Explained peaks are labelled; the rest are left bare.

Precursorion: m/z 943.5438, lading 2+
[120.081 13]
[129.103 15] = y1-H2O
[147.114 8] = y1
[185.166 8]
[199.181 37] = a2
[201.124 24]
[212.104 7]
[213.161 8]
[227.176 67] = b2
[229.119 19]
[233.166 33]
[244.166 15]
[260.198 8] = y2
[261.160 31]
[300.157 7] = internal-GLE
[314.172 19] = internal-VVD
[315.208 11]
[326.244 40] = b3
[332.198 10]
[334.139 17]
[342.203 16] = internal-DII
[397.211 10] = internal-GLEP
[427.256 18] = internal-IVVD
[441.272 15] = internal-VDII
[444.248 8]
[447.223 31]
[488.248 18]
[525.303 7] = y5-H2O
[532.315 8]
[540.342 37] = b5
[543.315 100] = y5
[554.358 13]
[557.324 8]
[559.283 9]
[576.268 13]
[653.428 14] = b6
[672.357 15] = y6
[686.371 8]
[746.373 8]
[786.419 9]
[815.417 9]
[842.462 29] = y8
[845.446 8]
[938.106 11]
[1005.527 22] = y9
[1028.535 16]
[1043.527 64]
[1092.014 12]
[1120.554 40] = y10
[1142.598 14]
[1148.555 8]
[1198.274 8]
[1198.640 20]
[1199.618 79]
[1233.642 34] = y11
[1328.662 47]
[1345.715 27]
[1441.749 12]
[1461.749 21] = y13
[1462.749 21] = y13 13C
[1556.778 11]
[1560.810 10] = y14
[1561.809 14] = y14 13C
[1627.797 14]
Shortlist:
- IIVVDIIDYGLEPGEIK	0.90
Modified residues: none; Elemental formula: C88H144N18O27; Monoisotopic mass: 1885.0448 Da; Error: +15.0 ppm; Share of listed intensity explained: 47%; Bonds covered: 12 of 16; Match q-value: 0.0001; From protein: Coenzyme F420-reducing hydrogenase delta subunit (fruD, Q6LXG8); Location: 97-113; Residues the ladder does not order: G10-L11, P13-E15
Probable second peptide in the scan: IFADLEGVVEEELEAPK/2 at m/z 944.49, with 244.166 = y2 | 261.160 = b2 | 332.198 = b3 | 444.248 = y4 | 447.223 = b4 | 686.371 = y6 | 746.373 = b7 | 815.417 = y7 | 845.446 = b8 | 1043.527 = y9 | 1142.598 = y10 | 1199.618 = y11 | 1328.662 = y12 | 1441.749 = y13 | 1556.778 = y14

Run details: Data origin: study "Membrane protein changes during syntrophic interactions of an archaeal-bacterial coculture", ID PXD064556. Species listed for the study: Nitratidesulfovibrio vulgaris str. Hildenborough and Methanococcus maripaludis S2. The digest was prepared with trypsin. The fragmentation method was HCD, and the measurements were made on Orbitrap Exploris 480.